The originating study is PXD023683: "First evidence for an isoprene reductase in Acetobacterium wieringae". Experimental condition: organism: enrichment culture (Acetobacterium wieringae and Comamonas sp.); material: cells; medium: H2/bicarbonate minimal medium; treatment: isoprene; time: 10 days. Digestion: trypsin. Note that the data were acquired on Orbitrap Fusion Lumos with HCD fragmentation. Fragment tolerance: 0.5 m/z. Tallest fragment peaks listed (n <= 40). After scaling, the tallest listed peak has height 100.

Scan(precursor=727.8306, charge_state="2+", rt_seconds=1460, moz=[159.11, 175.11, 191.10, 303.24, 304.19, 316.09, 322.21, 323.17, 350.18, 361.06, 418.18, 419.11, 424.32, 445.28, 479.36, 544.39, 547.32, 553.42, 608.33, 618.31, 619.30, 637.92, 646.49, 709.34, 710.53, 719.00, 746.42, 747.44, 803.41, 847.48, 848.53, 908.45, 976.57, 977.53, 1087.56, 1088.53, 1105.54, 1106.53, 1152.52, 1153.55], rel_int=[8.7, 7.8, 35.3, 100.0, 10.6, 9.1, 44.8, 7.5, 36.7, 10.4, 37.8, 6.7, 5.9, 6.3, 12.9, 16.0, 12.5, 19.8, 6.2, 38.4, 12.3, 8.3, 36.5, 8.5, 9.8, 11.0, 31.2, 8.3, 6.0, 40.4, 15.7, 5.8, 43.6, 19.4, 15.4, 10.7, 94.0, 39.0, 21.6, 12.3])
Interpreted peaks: Imm-W at 159.11, y1 at 175.11, y2 at 303.24, a2 at 322.21, b2 at 350.18, y3 at 418.18, y3 isotope at 419.11, y7^2+ at 424.32, b3 at 479.36, y9-H2O^2+ at 544.39, y4 at 547.32, y9^2+ at 553.42, b4 at 608.33, y5 at 618.31, y5 isotope at 619.30, y10^2+ at 646.49, b5 at 709.34, p-H2O^2+ at 719.00, y6 at 746.42, y6 isotope at 747.44, y7 at 847.48, y7 isotope at 848.53, b7 at 908.45, y8 at 976.57, y8 isotope at 977.53, y9-H2O at 1087.56, y9 at 1105.54, y9 isotope at 1106.53, b9 at 1152.52, b9 isotope at 1153.55
Call: YWEETKAEDQR - confident
Calculated monoisotopic mass: 1453.6474 Da; Mass error: -0.5 ppm; Matched intensity: 87%; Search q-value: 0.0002; Precursor neutral mass: 1453.647 Da